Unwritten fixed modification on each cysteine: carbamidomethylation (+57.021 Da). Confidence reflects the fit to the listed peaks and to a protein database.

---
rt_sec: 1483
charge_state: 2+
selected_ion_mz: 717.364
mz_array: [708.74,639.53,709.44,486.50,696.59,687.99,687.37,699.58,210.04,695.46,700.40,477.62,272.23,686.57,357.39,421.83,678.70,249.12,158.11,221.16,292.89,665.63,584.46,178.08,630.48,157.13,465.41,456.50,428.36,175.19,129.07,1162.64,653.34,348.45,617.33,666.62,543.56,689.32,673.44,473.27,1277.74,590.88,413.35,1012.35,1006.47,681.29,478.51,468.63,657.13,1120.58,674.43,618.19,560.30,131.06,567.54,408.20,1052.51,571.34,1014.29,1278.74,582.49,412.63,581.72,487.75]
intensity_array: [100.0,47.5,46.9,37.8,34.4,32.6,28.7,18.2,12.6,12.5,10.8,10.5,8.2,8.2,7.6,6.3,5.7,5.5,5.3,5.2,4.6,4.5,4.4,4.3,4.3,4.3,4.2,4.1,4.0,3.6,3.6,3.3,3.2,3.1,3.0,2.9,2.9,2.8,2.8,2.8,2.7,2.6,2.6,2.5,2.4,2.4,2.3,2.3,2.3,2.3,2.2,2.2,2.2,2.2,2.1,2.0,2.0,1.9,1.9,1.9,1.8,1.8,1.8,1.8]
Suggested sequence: TFVDEEERRPR
Probability correct: 0.99
PTMs: none
Bond coverage: 8 of 10
Protein: RNA editing complex protein MP63 (Tb10.6k15.2310, Q38AE3)
Location: 118-128
Organism: Trypanosoma brucei
Precursor neutral mass: 1432.713 Da
Annotated peaks:
m/z 157.13: y1-H2O
m/z 158.11: y1-NH3
m/z 175.19: y1
m/z 221.16: a2
m/z 249.12: b2
m/z 272.23: y2
m/z 357.39: y5(2+)
m/z 421.83: y6(2+)
m/z 428.36: y3
m/z 477.62: y7-H2O(2+)
m/z 486.50: y7(2+)
m/z 567.54: y4-NH3
m/z 584.46: y4
m/z 695.46: y5-H2O
m/z 708.74: precursor-H2O(2+)
m/z 1006.47: b8
m/z 1162.64: b9

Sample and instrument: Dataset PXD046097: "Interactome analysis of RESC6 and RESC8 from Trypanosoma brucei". Sample organism: Trypanosoma brucei. Sample details: strain: procyclic form 29-13; material: mitochondrial extract; extract: streptavidin pulldown of biotinylated proteins; genotype: RESC6-TurboID, RESC14 RNAi. Peptides were generated by digestion with trypsin. Data were collected with HCD fragmentation on Orbitrap Fusion Lumos. The fragment scans are low resolution (about ±0.5 m/z).